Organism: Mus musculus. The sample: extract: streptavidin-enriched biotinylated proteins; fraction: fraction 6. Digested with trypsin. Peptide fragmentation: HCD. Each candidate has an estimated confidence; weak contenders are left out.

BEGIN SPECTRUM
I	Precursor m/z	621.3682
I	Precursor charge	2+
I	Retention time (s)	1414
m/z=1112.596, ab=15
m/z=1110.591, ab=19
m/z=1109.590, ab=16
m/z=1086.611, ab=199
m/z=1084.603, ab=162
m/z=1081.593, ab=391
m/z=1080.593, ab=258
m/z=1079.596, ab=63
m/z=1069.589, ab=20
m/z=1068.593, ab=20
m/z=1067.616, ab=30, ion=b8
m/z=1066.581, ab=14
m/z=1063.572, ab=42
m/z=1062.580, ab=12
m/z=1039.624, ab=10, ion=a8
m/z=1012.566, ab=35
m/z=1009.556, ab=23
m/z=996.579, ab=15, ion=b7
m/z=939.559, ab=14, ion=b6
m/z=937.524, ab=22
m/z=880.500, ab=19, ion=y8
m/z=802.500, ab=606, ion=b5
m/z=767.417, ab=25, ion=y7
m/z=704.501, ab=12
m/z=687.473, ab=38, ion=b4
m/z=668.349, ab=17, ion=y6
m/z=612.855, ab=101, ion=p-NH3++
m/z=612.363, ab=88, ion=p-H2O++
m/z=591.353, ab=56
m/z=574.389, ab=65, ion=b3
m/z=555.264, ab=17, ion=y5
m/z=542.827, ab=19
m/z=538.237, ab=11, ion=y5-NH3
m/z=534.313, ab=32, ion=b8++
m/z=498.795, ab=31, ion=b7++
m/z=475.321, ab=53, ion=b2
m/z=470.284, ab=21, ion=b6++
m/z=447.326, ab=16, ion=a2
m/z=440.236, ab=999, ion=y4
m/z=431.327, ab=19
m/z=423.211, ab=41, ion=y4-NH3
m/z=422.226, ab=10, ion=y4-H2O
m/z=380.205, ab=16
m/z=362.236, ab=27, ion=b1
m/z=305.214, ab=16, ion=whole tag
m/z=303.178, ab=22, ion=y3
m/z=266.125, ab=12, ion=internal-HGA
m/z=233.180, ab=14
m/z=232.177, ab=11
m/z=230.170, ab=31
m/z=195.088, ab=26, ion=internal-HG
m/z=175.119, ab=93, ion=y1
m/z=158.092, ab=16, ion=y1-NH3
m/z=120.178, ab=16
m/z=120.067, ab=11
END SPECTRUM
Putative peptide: [+304.2071]-GLVLDHGAR [0.99]
Modified residues: a TMTpro tag on the N-terminus | Calculated monoisotopic mass: 1240.7213 Da | Error: +0.5 ppm | Intensity explained: 62% | Bonds covered: 8 of 8 | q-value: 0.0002 | Order taken from the database: none